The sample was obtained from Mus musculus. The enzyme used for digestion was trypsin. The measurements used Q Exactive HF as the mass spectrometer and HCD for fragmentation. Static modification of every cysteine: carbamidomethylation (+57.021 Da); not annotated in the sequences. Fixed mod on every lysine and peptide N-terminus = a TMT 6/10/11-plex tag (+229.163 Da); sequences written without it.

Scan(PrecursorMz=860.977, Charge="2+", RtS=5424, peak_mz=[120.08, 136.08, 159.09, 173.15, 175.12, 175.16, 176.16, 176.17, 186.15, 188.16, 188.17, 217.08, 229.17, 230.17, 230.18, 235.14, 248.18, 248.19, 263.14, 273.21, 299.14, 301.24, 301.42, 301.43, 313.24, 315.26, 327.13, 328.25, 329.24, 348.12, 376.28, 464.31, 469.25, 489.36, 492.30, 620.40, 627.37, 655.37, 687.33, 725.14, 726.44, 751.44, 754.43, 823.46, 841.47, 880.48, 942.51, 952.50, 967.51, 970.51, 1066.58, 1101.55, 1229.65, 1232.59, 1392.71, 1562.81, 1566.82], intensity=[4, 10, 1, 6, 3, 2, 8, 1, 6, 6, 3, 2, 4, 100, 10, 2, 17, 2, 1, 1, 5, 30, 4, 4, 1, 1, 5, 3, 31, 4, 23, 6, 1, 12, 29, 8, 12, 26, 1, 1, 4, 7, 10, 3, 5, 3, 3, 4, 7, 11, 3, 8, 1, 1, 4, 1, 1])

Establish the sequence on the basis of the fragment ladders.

The precursor is at m/z 860.977, its charge is 2+, and its neutral mass is 1719.939 Da.

y ladder from the C-terminus, baseline water + proton = 19.018:
y1 376.28: +357.26 = K(+229.16)
y2 489.36: +113.08 = L/I
y3 620.40: +131.04 = M
y4 751.44: +131.04 = M
y5 880.48: +129.04 = E
y6 967.51: +87.03 = S
y7 1066.58: +99.07 = V
y8 1229.65: +163.07 = Y
y9 1392.71: +163.06 = Y
From the final y ion to the whole peptide (MH+): 328.24 = V with the terminal +229.16

Take a proton (1.007) as the start and read the b series from the N-terminus:
b1 329.24: +328.23 = V with the terminal +229.16
b2 492.30: +163.06 = Y
b3 655.37: +163.07 = Y
b4 754.43: +99.06 = V
b5 841.47: +87.04 = S
b6 970.51: +129.04 = E
b7 1101.55: +131.04 = M
b8 1232.59: +131.04 = M
From: last b ion; to: whole peptide (MH+ - H2O); difference: 470.35 = perhaps K(+229.16) + L/I (order unknown)

The peptide VYYVSEMMLK is the match, with a theoretical mass of 1719.935 Da. Note that the steps do not separate L from I.

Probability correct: 99%
Peaks accounted for:
376.28	y1
489.36	y2
620.40	y3
751.44	y4
880.48	y5
967.51	y6
1066.58	y7
1229.65	y8
1392.71	y9
329.24	b1
492.30	b2
655.37	b3
754.43	b4
841.47	b5
970.51	b6
1101.55	b7
1232.59	b8
823.46	b5-18
952.50	b6-18
301.24	a1
464.31	a2
627.37	a3
726.44	a4
942.51	a6
217.08	SE internal
235.14	YV-28 internal
263.14	YV internal
299.14	YY-28 internal
327.13	YY internal
348.12	SEM internal
136.08	Y immonium
230.17	tag ion